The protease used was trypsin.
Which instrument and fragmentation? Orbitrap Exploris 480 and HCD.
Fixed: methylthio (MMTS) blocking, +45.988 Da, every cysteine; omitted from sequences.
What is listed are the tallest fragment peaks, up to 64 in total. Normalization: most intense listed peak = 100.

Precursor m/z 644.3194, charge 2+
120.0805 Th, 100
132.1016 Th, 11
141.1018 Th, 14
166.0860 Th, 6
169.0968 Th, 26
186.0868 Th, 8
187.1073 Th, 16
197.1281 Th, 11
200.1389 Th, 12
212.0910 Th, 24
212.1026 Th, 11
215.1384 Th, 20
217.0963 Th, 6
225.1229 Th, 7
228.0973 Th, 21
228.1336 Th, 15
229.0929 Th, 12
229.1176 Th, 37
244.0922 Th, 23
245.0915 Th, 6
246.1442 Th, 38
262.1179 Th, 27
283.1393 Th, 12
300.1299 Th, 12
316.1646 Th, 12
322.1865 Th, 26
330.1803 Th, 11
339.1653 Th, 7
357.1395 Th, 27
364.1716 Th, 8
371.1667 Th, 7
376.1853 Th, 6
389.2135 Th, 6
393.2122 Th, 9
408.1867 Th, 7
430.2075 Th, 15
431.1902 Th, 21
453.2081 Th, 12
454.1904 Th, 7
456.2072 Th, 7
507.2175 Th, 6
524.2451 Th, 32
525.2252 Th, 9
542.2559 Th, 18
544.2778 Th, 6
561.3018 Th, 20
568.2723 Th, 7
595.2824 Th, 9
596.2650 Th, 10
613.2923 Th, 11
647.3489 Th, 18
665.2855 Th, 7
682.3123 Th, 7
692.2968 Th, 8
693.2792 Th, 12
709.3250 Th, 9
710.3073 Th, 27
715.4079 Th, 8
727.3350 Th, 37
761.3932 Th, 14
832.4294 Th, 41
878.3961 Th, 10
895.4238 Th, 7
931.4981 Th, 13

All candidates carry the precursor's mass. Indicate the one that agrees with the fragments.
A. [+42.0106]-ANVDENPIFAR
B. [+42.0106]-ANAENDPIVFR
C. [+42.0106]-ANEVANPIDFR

[+42.0106]-ANEVANPIDFR, labeled C. Count of matched b and y ions: 2 for A, 2 for B and 8 for C.

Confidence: 99%
Interpreted peaks: 120.0805 (immonium F) | 832.4294 (y7) | 357.1395 (b3) | 322.1865 (y2) | 228.0973 (b2) | 647.3489 (y5) | 761.3932 (y6) | 931.4981 (y8) | 283.1393 (internal-ANP) | 456.2072 (b4) | 376.1853 (internal-IDF)